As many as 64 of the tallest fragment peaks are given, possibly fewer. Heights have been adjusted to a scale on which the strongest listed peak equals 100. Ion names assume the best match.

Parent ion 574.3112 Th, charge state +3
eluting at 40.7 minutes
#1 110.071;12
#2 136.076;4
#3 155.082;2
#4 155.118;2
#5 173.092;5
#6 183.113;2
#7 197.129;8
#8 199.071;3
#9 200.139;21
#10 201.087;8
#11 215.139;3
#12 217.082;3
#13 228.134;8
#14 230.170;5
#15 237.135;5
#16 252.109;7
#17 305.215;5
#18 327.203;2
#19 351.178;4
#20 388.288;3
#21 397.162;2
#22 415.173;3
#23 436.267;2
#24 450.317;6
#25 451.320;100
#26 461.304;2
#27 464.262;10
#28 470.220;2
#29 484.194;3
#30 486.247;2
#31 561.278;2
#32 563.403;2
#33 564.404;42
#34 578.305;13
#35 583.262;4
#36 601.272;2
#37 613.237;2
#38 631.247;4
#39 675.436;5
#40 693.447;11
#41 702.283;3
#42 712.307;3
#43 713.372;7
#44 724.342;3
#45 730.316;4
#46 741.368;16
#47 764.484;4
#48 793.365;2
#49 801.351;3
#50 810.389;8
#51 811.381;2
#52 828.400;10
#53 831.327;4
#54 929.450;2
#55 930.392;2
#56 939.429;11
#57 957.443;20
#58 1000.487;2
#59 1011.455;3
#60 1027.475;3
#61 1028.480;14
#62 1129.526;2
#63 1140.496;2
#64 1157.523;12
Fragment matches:
451.320: y1
564.404: y2
693.447: y3
764.484: y4
228.134: b2
327.203: b3
464.262: b4
578.305: b5
741.368: b6
828.400: b7
957.443: b8
1028.480: b9
1157.523: b10
675.436: y3-H2O
561.278: b5-NH3
724.342: b6-NH3
810.389: b7-H2O
811.381: b7-NH3
939.429: b8-H2O
470.220: b8-H2O²⁺
1011.455: b9-NH3
1140.496: b10-NH3
200.139: a2
436.267: a4
713.372: a6
929.450: a8
1000.487: a9
1129.526: a10
173.092: internal-EA-CO
199.071: internal-SE-H2O
201.087: internal-EA
217.082: internal-SE
237.135: internal-VH
252.109: internal-HN
351.178: internal-VHN
415.173: internal-HNY
110.071: imm. H
136.076: imm. Y
305.215: tag ion
Peptide call: NIVHNYSEAEIK(+304.21) - very strong
Mods: a TMTpro tag on K12
Chemical formula: C70[13C]7H122N18[15N]2O24
Monoisotopic mass: 1719.9116 Da
Error: +0.1 ppm
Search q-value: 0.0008
Order not shown by the fragments: N1-I2

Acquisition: The sample was taken from Rattus norvegicus. Sample details: material: hippocampus; time: young adult (8 weeks old at start); tmt mix: ethanol gavage and water gavage rats; fraction: 11. Enzyme: trypsin. The mass spectrometer used for acquisition was Q Exactive HF.